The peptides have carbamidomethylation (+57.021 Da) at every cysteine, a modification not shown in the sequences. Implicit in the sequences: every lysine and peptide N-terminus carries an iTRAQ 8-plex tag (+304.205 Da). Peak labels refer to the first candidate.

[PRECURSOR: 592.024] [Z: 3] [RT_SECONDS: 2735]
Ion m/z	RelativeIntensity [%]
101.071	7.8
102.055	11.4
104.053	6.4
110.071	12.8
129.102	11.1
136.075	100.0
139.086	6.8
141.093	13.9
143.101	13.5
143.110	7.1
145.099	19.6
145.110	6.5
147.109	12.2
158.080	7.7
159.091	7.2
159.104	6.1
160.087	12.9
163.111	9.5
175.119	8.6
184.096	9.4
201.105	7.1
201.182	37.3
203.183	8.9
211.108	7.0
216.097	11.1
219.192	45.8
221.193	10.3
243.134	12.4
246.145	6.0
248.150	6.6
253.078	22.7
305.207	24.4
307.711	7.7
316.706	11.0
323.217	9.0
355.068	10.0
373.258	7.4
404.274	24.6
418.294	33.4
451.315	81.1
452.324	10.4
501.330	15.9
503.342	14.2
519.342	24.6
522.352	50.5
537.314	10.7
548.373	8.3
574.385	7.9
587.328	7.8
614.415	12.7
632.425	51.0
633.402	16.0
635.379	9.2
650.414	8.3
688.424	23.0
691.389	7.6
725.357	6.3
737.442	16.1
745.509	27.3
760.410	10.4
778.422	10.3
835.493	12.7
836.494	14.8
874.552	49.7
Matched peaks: 451.315 y1 +K; 522.352 y2 +A; 650.414 y3 +Q; 737.442 y4 +S; 418.294 b1 +I; 519.342 b2 +T; 632.425 b3 +I; 745.509 b4 +L; 874.552 b5 +E; 501.330 b2-H2O; 614.415 b3-H2O; 216.097 int SQ; 243.134 int LE; 101.071 imm Q; 102.055 imm E; 136.075 imm Y
Peptide candidates:
  ITILEYSQAK: 99%
Matched intensity: 47% | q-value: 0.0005 | Protein match: RSE1/DDB1/CPSF1 first beta-propeller domain-containing protein (C7M84_002752, A0A3R7MBW7) | Location: 87-96 | Neutral mass: 1773.050 Da | Order not fixed by the main ion series: none

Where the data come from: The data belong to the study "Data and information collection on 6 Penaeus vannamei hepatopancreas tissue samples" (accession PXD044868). Source organism: Penaeus vannamei. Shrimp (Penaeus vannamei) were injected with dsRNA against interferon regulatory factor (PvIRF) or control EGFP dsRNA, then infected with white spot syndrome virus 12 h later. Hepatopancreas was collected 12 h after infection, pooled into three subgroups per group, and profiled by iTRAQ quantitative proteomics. Sample conditions: material: hepatopancreas; treatment: white spot syndrome virus infection; time: 12 h post infection. Proteins were digested with trypsin. Note that the instrument was Q Exactive HF.